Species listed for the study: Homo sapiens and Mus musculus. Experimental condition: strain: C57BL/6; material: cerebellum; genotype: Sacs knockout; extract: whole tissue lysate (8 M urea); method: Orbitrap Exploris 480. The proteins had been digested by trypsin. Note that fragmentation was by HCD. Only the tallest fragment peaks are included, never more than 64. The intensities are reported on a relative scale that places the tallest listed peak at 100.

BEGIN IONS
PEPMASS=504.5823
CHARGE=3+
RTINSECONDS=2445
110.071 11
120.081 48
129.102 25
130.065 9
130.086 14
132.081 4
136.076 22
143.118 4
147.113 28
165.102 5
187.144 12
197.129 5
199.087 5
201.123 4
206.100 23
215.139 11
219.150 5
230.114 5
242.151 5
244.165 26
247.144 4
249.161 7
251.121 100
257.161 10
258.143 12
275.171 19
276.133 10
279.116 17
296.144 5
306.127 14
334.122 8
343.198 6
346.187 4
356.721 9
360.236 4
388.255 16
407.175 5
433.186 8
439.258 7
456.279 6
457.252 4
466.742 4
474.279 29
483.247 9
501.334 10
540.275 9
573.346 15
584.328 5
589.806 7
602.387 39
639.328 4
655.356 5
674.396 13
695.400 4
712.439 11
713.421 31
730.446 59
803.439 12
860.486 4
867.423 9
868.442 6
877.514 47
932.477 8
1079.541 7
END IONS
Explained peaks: y1 +K (147.11); y3 +GR (360.24); y4 +N (474.28); y5 +V (573.35); y6 +T (674.40); y7 +E (803.44); y8 +E (932.48); y8++ (466.74); y9 +F (1079.54); y9++ (540.28); y10++ +V (589.81); b2 +M[+15.9949]W (334.12); b3 +V (433.19); y1-H2O (129.10); y1-NH3 (130.09); y4-NH3 (457.25); a2 (306.13); parent-CH4SO+++ (483.25); imm. F (120.08)
Match: M[+15.9949]WVFEETVNGRK (99%)
Modified residues: oxidation on M1
Precursor error: +0.8 ppm
Precursor neutral mass: 1510.725 Da
Order taken from the database: M1-W2, G10-R11
Another precursor seems to contribute: MFQTLIQK [z=2] - y2 (275.17); b2 (279.12); y3 (388.26); b3 (407.18); y5 (602.39); y6 (730.45); y7 (877.51)